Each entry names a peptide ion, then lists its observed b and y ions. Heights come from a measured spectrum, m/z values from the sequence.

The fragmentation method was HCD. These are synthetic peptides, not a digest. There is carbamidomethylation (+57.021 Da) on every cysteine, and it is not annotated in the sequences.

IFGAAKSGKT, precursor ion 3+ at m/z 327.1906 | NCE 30
120.066;80.0 <y1>
248.160;18.0 <y2>
260.658;9.0 <y5 2+>
261.160;9.0 <b2>
296.177;20.0 <y6 2+>
305.182;18.0 <y3>
318.181;7.0 <b3>
331.695;21.0 <y7 2+>
360.206;49.0 <y8 2+>
389.218;3.0 <b4>
392.214;68.0 <y4>
433.740;20.0 <y9 2+>
520.309;41.0 <y5>
591.346;59.0 <y6>
662.383;28.0 <y7>
719.405;100.0 <y8>

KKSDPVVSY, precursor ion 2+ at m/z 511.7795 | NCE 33
182.081;68.0 <y1>
257.197;8.0 <b2>
269.113;100.0 <y2>
278.658;1.0 <b5 2+>
328.192;11.0 <b6 2+>
344.229;2.0 <b3>
368.182;5.0 <y3>
377.727;5.0 <b7 2+>
421.243;4.0 <b8 2+>
459.256;22.0 <b4>
556.309;3.0 <b5>
564.303;2.0 <y5>
655.377;44.0 <b6>
754.446;56.0 <b7>
841.478;11.0 <b8>

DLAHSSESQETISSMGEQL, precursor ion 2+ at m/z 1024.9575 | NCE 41
132.102;35.0 <y1>
229.118;37.5 <b2>
260.160;38.7 <y2>
300.155;13.7 <b3>
437.214;100.0 <b4>
524.246;71.2 <b5>
542.731;10.0 <b10 2+>
593.255;40.0 <b11 2+>
611.278;25.0 <b6>
740.321;52.5 <b7>
827.353;38.7 <b8>
955.412;31.2 <b9>
1084.454;52.5 <b10>
1185.502;25.0 <b11>

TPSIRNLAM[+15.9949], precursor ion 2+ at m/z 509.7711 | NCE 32
166.053;100.0 <y1>
199.108;18.0 <b2>
237.090;21.0 <y2>
286.140;4.0 <b3>
391.730;6.0 <b7 2+>
427.248;28.0 <b8 2+>
459.247;56.0 <y8 2+>
620.318;14.0 <y5>
669.368;9.0 <b6>
733.403;12.0 <y6>
782.452;19.0 <b7>
820.435;54.0 <y7>
853.489;47.0 <b8>
917.487;11.0 <y8>

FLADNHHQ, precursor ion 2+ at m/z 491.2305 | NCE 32
147.076;10.0 <y1>
261.160;29.0 <b2>
284.135;32.0 <y2>
361.154;18.0 <y6 2+>
417.696;13.0 <y7 2+>
418.196;6.0 <b7 2+>
421.194;12.0 <y3>
535.237;15.0 <y4>
650.264;18.0 <y5>
721.301;100.0 <y6>
834.385;17.0 <y7>
835.385;8.0 <b7>

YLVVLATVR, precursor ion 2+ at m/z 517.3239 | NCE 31
175.119;6.0 <y1>
274.187;1.0 <y2>
277.155;65.0 <b2>
375.235;6.0 <y3>
376.223;18.0 <b3>
446.272;23.0 <y4>
475.292;2.0 <b4>
559.356;50.0 <y5>
658.425;70.0 <y6>
757.493;100.0 <y7>
870.577;9.0 <y8>

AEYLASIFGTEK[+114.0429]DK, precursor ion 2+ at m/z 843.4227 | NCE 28
147.113;3.0 <y1>
201.087;18.0 <b2>
262.140;4.0 <y2>
364.150;55.0 <b3>
477.234;19.0 <b4>
504.278;9.0 <y3>
548.271;15.0 <b5>
633.320;8.0 <y4>
635.304;12.0 <b6>
661.851;3.0 <y11 2+>
734.368;12.0 <y5>
743.383;9.0 <y12 2+>
748.388;3.0 <b7>
791.389;59.0 <y6>
895.456;4.0 <b8>
938.458;100.0 <y7>
1051.542;30.0 <y8>
1138.574;74.0 <y9>
1209.611;63.0 <y10>
1322.695;13.0 <y11>
1485.758;4.0 <y12>

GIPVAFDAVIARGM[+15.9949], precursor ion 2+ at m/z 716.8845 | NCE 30
171.113;4.0 <b2>
268.166;31.0 <b3>
367.234;2.0 <b4>
438.271;6.0 <b5>
450.213;8.0 <y4>
563.297;12.0 <y5>
585.340;3.0 <b6>
631.832;100.0 <y12 2+>
662.365;10.0 <y6>
700.366;5.0 <b7>
733.403;14.0 <y7>
848.429;19.0 <y8>
995.498;25.0 <y9>
1066.535;37.0 <y10>
1165.603;5.0 <y11>
1262.656;7.0 <y12>